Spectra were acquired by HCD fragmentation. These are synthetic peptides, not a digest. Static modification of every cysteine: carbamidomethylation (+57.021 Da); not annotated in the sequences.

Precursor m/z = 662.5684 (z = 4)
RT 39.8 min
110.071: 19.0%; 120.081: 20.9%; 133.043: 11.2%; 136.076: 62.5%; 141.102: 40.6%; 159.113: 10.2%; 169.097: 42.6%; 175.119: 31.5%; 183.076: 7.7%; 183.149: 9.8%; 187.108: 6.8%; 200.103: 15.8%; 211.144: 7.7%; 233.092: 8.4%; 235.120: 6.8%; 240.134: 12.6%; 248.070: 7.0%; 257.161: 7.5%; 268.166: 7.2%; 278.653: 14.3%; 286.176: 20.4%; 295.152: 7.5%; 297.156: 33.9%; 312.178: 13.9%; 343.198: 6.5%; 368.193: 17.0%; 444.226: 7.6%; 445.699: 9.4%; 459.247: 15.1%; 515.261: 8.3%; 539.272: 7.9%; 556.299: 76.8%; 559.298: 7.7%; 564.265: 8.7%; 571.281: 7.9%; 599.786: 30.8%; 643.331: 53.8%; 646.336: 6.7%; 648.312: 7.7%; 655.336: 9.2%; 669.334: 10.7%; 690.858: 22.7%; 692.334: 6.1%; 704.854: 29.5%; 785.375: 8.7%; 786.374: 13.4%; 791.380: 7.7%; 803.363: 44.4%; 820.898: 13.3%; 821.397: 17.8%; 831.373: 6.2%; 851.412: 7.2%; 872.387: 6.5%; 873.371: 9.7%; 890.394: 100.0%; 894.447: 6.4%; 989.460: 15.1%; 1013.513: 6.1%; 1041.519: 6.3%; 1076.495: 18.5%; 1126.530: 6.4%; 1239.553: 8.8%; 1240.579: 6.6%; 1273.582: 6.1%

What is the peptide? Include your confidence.
APAQFTFSPHGGPIYSVSCSPFHR
Conf.: very strong

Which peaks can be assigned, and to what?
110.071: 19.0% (Imm-H); 120.081: 20.9% (Imm-F); 133.043: 11.2% (Imm-C(cam)); 136.076: 62.5% (Imm-Y); 141.102: 40.6% (a2); 159.113: 10.2% (internal SV-CO); 169.097: 42.6% (b2); 175.119: 31.5% (y1); 183.076: 7.7% (?); 183.149: 9.8% (internal PI-CO); 187.108: 6.8% (internal SV); 200.103: 15.8% (internal AQ); 211.144: 7.7% (internal PI); 233.092: 8.4% (?); 235.120: 6.8% (internal PH); 240.134: 12.6% (b3); 248.070: 7.0% (internal SC); 257.161: 7.5% (?); 268.166: 7.2% (internal GPI); 278.653: 14.3% (y4²⁺); 286.176: 20.4% (?); 295.152: 7.5% (y2-NH3); 297.156: 33.9% (internal PAQ); 312.178: 13.9% (y2); 343.198: 6.5% (?); 368.193: 17.0% (b4); 444.226: 7.6% (internal PAQF); 445.699: 9.4% (y7²⁺); 459.247: 15.1% (y3); 515.261: 8.3% (b5); 539.272: 7.9% (y4-NH3); 556.299: 76.8% (y4); 559.298: 7.7% (internal PHGGPI); 564.265: 8.7% (?); 571.281: 7.9% (b11²⁺); 599.786: 30.8% (b12²⁺); 643.331: 53.8% (y5); 646.336: 6.7% (?); 648.312: 7.7% (b13²⁺); 655.336: 9.2% (?); 669.334: 10.7% (?); 690.858: 22.7% (?); 692.334: 6.1% (?); 704.854: 29.5% (b14²⁺); 785.375: 8.7% (?); 786.374: 13.4% (?); 791.380: 7.7% (?); 803.363: 44.4% (y6); 820.898: 13.3% (b16-H2O²⁺); 821.397: 17.8% (b16-H2O²⁺ M+1); 831.373: 6.2% (?); 851.412: 7.2% (?); 872.387: 6.5% (y7-H2O); 873.371: 9.7% (y7-NH3); 890.394: 100.0% (y7); 894.447: 6.4% (?); 989.460: 15.1% (y8); 1013.513: 6.1% (?); 1041.519: 6.3% (?); 1076.495: 18.5% (y9); 1126.530: 6.4% (?); 1239.553: 8.8% (y10); 1240.579: 6.6% (?); 1273.582: 6.1% (?)

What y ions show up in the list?
y1, y2, y3, y4, y5, y6, y7, y8, y9 and y10.